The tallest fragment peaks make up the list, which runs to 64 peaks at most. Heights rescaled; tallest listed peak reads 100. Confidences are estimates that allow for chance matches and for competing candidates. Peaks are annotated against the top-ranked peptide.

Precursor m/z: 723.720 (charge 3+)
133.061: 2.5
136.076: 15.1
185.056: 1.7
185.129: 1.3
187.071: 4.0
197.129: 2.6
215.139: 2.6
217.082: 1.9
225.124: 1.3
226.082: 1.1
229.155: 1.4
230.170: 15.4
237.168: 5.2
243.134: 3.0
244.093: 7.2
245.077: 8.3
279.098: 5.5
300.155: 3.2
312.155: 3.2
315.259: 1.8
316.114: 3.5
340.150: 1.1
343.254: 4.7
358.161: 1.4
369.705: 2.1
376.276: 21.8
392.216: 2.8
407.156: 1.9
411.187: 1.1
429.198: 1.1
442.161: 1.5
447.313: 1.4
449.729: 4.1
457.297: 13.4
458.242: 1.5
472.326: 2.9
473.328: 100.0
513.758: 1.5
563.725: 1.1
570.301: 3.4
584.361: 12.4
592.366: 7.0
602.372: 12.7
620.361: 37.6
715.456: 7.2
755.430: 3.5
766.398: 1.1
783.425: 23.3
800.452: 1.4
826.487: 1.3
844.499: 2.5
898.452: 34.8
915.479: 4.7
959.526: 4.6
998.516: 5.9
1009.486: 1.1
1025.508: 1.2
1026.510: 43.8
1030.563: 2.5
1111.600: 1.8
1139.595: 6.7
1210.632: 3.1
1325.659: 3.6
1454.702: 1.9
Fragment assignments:
immonium Y: 136.076
LA internal: 185.129
AD internal: 187.071
EL-CO internal: 215.139
DE-CO internal: 217.082
EL-H2O internal: 225.124
tag ion: 230.170
y2²⁺: 237.168
EL internal: 243.134
DQ internal: 244.093
DE internal: 245.077
YD internal: 279.098
LAD internal: 300.155
a1: 315.259
ADE internal: 316.114
DEL-H2O internal: 340.150
b1: 343.254
DEL internal: 358.161
y1: 376.276
YDQ internal: 407.156
LADE internal: 429.198
YYD internal: 442.161
b2: 457.297
y2: 473.328
y3-H2O: 584.361
a3: 592.366
y3: 602.372
b3: 620.361
y4: 715.456
a4: 755.430
b4-NH3: 766.398
b4: 783.425
y5-H2O: 826.487
y5: 844.499
b5: 898.452
y6: 959.526
a6: 998.516
b6-NH3: 1009.486
b6: 1026.510
y7: 1030.563
a7: 1111.600
b7: 1139.595
b8: 1210.632
b9: 1325.659
b10: 1454.702
Interpretation: (+229.16)-LNYYDQLADELEPK(+229.16) (firm, 99%)
Modified residues: a TMT 6/10/11-plex tag on the N-terminus and a TMT 6/10/11-plex tag on K14
Elemental formula: C93[13C]8H155N19[15N]2O31
Calculated mass: 2168.1407 Da
Observed mass: 2168.138 Da
Order taken from the database: none

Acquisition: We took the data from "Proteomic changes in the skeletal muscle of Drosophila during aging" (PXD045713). The sample originates from Drosophila melanogaster. Sample conditions: run type: fraction series; strain: w1118; material: thorax (skeletal muscle), male; mixed conditions: age 1 week and 8 weeks; fraction: 14. The protein sample was treated with trypsin for digestion. For these measurements the instrument was Orbitrap Fusion and fragmentation was done by HCD.